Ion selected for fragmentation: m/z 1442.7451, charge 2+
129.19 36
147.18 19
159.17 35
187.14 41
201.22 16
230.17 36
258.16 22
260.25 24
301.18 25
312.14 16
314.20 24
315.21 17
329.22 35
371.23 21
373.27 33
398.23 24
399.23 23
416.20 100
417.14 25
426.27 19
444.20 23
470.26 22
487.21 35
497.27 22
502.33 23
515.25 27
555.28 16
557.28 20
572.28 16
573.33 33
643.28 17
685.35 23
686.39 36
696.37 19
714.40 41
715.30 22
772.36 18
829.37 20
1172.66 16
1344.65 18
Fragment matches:
147.18  y_1
260.25  y_2
373.27  y_3
502.33  y_4
573.33  y_5
686.39  y_6
1172.66  y_11
1344.65  y_13
187.14  b_2
301.18  b_3
416.20  b_4
515.25  b_5
643.28  b_6
714.40  b_7
829.37  b_8
129.19  y_1-H2O
555.28  y_5-H2O
398.23  b_4-H2O
497.27  b_5-H2O
696.37  b_7-H2O
159.17  a_2
487.21  a_5
417.14  b_4+i
715.30  b_7+i
Proposed peptide: SVNDVKADEQILDIGDASAQELAEILK
Confidence: 99%
Molecular formula: C123H206N32O47 | Monoisotopic mass: 2883.4713 Da | Share of listed intensity explained: 67% | From protein: Phosphoglycerate kinase (pgk, Q8XD03) | Location: 273-299 | Protein's organism: Escherichia coli | Observed mass: 2883.476 Da | Stretches of unproven order: S1-V2, E9-I14, G15-D16, A17-E21

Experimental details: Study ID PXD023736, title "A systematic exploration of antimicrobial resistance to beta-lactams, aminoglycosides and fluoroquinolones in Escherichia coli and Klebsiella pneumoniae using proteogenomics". The sample was obtained from Escherichia coli. Proteins were digested with trypsin. Instrument and fragmentation method: Orbitrap Fusion Lumos, HCD. Fragments were measured at unit resolution, so match them within 0.5 m/z.